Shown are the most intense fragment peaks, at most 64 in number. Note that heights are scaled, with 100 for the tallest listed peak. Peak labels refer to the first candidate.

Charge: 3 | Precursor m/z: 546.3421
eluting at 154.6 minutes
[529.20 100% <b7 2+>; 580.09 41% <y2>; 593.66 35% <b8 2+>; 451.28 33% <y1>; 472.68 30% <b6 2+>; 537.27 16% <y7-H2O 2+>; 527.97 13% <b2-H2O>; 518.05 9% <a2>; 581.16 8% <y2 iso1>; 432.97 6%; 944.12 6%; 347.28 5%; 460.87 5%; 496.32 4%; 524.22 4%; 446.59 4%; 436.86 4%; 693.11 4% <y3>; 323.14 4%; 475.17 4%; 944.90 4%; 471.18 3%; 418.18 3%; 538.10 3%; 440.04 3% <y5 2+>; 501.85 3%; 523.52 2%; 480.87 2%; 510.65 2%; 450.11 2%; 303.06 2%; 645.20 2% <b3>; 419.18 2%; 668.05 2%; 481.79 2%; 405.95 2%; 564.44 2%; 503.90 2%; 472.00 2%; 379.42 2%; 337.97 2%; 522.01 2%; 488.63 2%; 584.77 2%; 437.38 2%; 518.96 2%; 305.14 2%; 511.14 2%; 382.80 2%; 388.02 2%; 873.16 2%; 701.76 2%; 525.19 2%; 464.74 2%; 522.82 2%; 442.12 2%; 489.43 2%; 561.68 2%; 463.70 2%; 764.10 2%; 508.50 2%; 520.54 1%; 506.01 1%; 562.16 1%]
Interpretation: [TMTpro]-QLVLDAIEK[TMTpro] [secure]
Theoretical neutral mass: 1636.0057 Da
Share of listed intensity explained: 69%
Cleavages seen: 5 of 8
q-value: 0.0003
Neutral mass: 1636.004 Da
Order taken from the database: Q1-V3, D5-A6

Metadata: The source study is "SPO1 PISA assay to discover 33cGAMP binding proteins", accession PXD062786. The sample under study is from Bacillus phage SPO1. Infected lysate plus ligand (200 µM) heated 48–58 °C; soluble fraction reduced, alkylated, precipitated, trypsin/LysC digested, TMTpro 16-plex labelled, pooled, high-pH fractionated (6); Orbitrap Eclipse with FAIMS, 180-min nanoLC, SPS-MS3 quantification. Conditions of this sample: material: phage-infected cell lysate; extract: soluble protein after heat treatment (PISA); multiplexed conditions: buffer control, 3′3′-cGAMP 200 µM, 3′3′-cGG 200 µM; heat gradient 48–58 °C. The proteins had been digested by trypsin. Spectra from Orbitrap Eclipse, fragmentation method CID. Fragment m/z values are accurate only to about 0.5.